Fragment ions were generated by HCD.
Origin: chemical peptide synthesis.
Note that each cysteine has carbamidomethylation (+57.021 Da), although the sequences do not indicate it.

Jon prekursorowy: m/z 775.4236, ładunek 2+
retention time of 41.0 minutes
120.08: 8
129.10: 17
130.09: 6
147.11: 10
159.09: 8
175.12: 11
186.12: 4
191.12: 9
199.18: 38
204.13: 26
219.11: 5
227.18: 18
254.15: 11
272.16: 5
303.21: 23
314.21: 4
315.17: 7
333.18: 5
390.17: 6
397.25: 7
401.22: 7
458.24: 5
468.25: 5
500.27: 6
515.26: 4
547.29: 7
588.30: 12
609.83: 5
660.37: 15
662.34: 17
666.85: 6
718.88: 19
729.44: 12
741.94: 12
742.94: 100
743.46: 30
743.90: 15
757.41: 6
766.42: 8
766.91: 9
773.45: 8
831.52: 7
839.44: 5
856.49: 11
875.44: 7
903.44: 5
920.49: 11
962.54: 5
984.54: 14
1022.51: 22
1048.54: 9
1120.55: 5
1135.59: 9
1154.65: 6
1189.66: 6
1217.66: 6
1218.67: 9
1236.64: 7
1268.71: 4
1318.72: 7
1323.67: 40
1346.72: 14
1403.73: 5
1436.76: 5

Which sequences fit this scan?
ILSTIFRMPSAEGK
Confidence: 0.99

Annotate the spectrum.
120.08 → Imm-F
129.10 → y1-H2O+
130.09 → y1-NH3+
147.11 → y1+
186.12 → y2-H2O+
199.18 → a2+
204.13 → y2+
227.18 → b2+
314.21 → b3+
315.17 → y3-H2O+
333.18 → y3+
397.25 → b4-H2O+
588.30 → y6+
609.83 → y11-H2O++
662.34 → y12++
718.88 → y13++
766.42 → precursor-H2O++
766.91 → precursor-NH3++
831.52 → b7+
875.44 → y8+
962.54 → b8+
1022.51 → y9+
1135.59 → y10+
1217.66 → b11+
1218.67 → b11+ M+1
1236.64 → y11+
1318.72 → a12+
1323.67 → y12+
1346.72 → b12+
1403.73 → b13+
1436.76 → y13+

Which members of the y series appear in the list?
y1, y2, y3, y6, y8, y9, y10, y11, y12 and y13.

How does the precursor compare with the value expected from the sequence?
Taking 775.4240 as the calculated m/z, the error equals -0.5 ppm.